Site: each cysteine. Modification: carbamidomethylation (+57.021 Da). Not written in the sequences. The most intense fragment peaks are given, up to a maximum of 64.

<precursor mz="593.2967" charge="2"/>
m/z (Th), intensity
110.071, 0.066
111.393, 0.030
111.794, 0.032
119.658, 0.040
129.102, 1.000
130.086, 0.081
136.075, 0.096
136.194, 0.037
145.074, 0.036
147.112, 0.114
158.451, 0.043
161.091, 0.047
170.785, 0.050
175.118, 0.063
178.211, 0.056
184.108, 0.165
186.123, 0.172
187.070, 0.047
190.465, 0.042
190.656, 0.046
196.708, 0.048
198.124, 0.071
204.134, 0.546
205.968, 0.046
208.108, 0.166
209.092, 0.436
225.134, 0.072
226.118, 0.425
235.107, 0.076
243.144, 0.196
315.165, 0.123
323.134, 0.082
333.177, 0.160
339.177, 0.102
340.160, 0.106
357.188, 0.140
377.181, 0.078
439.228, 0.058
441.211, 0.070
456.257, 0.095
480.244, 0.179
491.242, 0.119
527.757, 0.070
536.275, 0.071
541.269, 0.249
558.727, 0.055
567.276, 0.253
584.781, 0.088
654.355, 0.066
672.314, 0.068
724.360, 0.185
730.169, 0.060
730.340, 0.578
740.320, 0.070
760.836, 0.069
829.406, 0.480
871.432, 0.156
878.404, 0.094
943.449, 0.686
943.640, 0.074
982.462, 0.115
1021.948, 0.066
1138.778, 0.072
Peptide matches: {"NKNVYSFEGK": "near certain"}
PTMs: none
Error: -3.2 ppm
Share of listed intensity explained: 66%
Order taken from the database: none
Explained peaks: y1-18 129.102 | y8 943.449 | y6 730.340 | y2 204.134 | y7 829.406 | b2-17 226.118 | y5 567.276 | b2 243.144 | y4 480.244 | y2-18 186.123 | y3 333.177 | b3 357.188 | y3-18 315.165 | b8 982.462 | y1 147.112 | b3-17 340.160 | b3-18 339.177 | Y immonium 136.075 | b4 456.257 | precursor-17^2+ 584.781 | y1-17 130.086 | int(NVY) 377.181 | int(SF) 235.107 | b2-18 225.134 | y9^2+ 536.275 | b4-17 439.228 | int(EG) 187.070

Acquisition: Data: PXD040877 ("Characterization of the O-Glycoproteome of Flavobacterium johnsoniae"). Organism: Flavobacterium johnsoniae UW101. Sample conditions: strain: UW101; extract: SDS-PAGE gel bands, trypsin digest. Proteins were cut into peptides with trypsin. Instrument: Orbitrap Fusion Lumos.